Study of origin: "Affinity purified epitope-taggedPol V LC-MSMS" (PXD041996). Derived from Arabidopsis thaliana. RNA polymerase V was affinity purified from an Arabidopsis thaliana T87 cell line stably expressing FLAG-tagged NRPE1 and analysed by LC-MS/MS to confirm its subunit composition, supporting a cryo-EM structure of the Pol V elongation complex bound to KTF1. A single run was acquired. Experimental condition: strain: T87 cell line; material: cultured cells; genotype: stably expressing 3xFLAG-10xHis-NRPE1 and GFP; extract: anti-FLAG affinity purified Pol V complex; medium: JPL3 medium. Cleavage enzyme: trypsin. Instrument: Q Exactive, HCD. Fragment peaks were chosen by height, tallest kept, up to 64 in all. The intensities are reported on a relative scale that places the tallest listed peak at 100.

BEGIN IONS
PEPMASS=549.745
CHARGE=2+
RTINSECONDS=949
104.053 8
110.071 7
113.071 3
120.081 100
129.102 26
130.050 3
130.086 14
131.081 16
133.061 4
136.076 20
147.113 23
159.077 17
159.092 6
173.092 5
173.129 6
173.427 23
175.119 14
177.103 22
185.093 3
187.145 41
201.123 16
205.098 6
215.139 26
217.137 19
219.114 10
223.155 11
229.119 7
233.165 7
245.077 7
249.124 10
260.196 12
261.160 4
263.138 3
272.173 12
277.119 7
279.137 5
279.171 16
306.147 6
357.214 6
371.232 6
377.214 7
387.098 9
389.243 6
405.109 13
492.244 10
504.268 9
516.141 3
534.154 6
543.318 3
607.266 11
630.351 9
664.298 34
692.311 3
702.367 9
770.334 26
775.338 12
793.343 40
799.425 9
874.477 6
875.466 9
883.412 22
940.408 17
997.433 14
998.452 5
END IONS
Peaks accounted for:
- imm(F), 120.081
- y1-H2O, 129.102
- y1-NH3, 130.086
- a2, 131.081
- y1, 147.113
- b2, 159.077
- y2, 260.196
- b3, 306.147
- y3-H2O, 371.232
- internal-EC[+57.0215]D-H2O, 387.098
- y3, 389.243
- internal-EC[+57.0215]D, 405.109
- y4, 504.268
- internal-EC[+57.0215]DE, 534.154
- y5, 664.298
- y6-H2O, 775.338
- y6, 793.343
- y7, 940.408
- y8, 997.433
Ranked matches: {"TGFEC[+57.0215]DELK": "very high"}
PTMs: carbamidomethylation on C5
Molecular formula: C46H71N11O18S
Theoretical neutral mass: 1097.4699 Da
Explained intensity: 45%
Bonds covered: 8 of 8
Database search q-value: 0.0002